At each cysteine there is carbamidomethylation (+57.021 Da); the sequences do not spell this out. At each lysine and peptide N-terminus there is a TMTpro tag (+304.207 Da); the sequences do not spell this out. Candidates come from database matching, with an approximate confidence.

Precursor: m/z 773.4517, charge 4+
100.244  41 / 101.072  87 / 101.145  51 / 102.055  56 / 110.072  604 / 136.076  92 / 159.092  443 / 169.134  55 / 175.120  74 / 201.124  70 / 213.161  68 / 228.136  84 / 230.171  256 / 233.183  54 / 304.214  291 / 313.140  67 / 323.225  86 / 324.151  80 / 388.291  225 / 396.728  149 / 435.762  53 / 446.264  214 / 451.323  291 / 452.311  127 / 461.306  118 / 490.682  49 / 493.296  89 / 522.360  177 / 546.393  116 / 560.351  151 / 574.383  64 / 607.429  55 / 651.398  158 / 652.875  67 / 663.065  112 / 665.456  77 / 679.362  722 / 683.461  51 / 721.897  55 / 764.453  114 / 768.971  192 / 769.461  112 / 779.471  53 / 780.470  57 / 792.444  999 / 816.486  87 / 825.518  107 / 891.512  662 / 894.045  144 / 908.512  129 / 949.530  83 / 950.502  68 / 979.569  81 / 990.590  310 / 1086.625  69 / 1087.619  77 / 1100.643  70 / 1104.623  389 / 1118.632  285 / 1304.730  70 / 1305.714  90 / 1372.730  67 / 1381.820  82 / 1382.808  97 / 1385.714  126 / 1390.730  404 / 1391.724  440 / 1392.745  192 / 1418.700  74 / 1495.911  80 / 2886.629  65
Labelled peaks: 451.32 = y1 +K; 522.36 = y2 +A; 651.40 = y3 +E; 779.47 = y4 +Q; 908.51 = y5 +E; 1104.62 = y7 +PV; 768.97 = y8^2 +K; 825.52 = y9^2 +L; 894.05 = y10^2 +H; 1100.64 = y13^2 +VQW; 493.30 = b2 +ST; 679.36 = b4 +GE; 792.44 = b5 +L; 891.51 = b6 +V; 990.59 = b7 +V; 1118.63 = b8 +Q; 1304.73 = b9 +W; 663.07 = b12^3 +HLK; 1086.63 = y7-H2O; 1087.62 = y7-NH3; 764.45 = a5; 213.16 = int(LV); 228.14 = int(VQ); 546.39 = int(LK); 683.46 = int(HLK); 101.07 = immonium Q; 102.06 = immonium E; 110.07 = immonium H; 159.09 = immonium W
Assignment: STGELVVQWHLKPVEQEAK
Est. probability: 0.99
Modified residues: only the fixed ones
Molecular formula: C122[13C]21H231N29[15N]6O39
Monoisotopic mass: 3089.7695 Da
Mass error: +2.6 ppm
Backbone bonds with an ion: 15 of 18
Order not shown by the fragments: S1-T2, G3-E4, P13-V14

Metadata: The sample is from Mus musculus. The sample: material: medial prefrontal cortex. Proteolytic enzyme: trypsin. Acquisition was done on Orbitrap Fusion Lumos.